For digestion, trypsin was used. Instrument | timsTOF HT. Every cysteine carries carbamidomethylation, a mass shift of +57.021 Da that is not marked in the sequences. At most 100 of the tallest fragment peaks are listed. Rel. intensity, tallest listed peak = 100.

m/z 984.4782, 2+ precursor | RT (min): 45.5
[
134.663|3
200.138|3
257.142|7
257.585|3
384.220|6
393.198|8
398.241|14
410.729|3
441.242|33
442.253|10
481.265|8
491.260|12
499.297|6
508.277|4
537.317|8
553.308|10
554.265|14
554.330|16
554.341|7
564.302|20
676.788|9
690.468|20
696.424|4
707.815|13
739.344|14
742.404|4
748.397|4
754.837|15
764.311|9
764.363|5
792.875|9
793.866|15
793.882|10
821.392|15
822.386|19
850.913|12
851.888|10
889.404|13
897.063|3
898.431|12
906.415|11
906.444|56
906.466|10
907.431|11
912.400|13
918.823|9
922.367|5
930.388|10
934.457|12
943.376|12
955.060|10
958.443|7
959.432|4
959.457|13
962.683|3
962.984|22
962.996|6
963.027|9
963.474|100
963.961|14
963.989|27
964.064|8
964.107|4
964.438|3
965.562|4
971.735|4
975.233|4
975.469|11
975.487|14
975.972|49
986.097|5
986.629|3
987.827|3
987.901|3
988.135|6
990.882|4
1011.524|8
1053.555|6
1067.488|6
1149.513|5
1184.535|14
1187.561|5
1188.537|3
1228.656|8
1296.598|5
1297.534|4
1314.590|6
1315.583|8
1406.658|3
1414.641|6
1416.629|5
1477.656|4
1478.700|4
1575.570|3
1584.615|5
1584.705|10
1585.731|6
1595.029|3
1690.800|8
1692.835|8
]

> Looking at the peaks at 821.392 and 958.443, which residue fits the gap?
They sit 137.051 apart, and that matches histidine (H) (residue mass 137.059).

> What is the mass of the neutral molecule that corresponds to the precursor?
The value is 1966.942 Da, the product of (m/z − 1.00728) and 2.

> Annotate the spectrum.
906.44 y18++, 975.97 precursor-NH3++, 441.24 b5, 554.33 b6, 821.39 y8, 1184.54 y11, 739.34 b15++, 707.82 y13++, 491.26 y4, 975.47 precursor-H2O++, 1584.71 y15, 792.88 y15++, 1690.80 b17, 958.44 y9, 384.22 b4, 1414.64 y13, 764.36 y7, 1406.66 b14

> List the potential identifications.
1) (+43.01)-IGGIGITEPEHGSDAVNMK (highly likely, 85%)

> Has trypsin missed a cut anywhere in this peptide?
Missed sites: 0.

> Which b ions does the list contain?
b4, b5, b6, b14, b15 and b17.

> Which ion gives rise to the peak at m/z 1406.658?
What appears at m/z 1406.658 is b14, namely the first 14 residues (IGGIGITEPEHGSD), charge 1+.